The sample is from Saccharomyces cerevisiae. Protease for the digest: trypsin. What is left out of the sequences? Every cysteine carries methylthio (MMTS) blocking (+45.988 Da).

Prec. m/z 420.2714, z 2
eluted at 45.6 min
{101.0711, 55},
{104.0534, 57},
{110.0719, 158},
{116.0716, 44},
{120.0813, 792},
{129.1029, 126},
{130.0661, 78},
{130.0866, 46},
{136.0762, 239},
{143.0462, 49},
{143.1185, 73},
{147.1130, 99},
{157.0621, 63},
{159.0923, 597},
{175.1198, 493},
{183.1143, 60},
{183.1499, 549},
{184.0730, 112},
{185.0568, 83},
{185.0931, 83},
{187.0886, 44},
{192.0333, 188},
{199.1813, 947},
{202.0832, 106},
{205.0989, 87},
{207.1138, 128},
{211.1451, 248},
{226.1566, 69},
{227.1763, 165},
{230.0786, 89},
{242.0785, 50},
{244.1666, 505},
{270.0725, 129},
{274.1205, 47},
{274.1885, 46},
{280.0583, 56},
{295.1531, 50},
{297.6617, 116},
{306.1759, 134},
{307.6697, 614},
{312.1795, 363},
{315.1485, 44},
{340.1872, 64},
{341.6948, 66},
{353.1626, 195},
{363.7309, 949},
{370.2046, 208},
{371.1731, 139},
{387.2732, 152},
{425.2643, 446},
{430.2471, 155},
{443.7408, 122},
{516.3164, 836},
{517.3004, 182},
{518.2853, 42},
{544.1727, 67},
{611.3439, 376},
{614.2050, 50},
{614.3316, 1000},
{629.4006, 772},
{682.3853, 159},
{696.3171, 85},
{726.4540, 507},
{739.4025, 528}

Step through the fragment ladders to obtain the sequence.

The precursor sits at m/z 420.2714 with charge 2+, so the neutral mass is 838.528 Da.

y ladder, starting at 19.018 for water plus a proton, read from the C-terminus:
y1 175.1198: +156.1020 = R
y2 274.1885: +99.0687 = V
y3 387.2732: +113.0847 = L/I
y4 516.3164: +129.0432 = E
y5 629.4006: +113.0842 = L/I
y6 726.4540: +97.0534 = P
From the final y ion to the whole peptide (MH+): 113.08 = L/I

The spectrum matches LPIELVR, whose calculated mass is 838.528 Da. The mass differences alone cannot distinguish L from I.

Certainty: 99%
Interpreted peaks: 175.12 (y1+ +R), 274.19 (y2+ +V), 387.27 (y3+ +L), 516.32 (y4+ +E), 629.40 (y5+ +I), 726.45 (y6+ +P), 363.73 (y6++), 211.15 (b2+ +LP), 183.15 (a2+), 340.19 (internal-PIE)